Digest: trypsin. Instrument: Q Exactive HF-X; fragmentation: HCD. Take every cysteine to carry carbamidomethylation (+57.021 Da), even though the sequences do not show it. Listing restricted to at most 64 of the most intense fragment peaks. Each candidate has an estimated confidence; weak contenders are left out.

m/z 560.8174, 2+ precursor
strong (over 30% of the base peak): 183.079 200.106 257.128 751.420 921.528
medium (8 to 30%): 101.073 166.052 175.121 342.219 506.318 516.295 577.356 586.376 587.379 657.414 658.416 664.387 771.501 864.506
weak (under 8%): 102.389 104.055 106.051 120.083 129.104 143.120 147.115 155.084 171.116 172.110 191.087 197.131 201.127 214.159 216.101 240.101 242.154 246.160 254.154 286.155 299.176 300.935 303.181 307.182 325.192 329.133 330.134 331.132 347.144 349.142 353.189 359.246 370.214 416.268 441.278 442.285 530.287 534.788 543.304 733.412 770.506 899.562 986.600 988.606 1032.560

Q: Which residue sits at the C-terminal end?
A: Arginine [R].

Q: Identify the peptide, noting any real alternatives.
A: AQGISSAFLAR
Assignment confidence: confident, 99%

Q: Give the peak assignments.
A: immonium Q = 101.073, immonium F = 120.083, GI-CO internal = 143.120, GI internal = 171.116, a2 = 172.110, y1 = 175.121, b2-NH3 = 183.079, b2 = 200.106, IS internal = 201.127, b3-NH3 = 240.101, y2 = 246.160, b3 = 257.128, QGI internal = 299.176, y3-NH3 = 342.219, b4-NH3 = 353.189, y3 = 359.246, b4 = 370.214, y4 = 506.318, y10-H2O^2 = 516.295, y5 = 577.356, y6 = 664.387, y7-H2O = 733.412, y7 = 751.420, y8 = 864.506, y9 = 921.528, y10-NH3 = 1032.560

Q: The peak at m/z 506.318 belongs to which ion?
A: The ion y4 gives the peak at m/z 506.318; it corresponds to the last 4 residues (FLAR), charge 1+.

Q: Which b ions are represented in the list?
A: b2, b3 and b4.

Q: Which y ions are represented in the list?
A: y1, y2, y3, y4, y5, y6, y7, y8 and y9.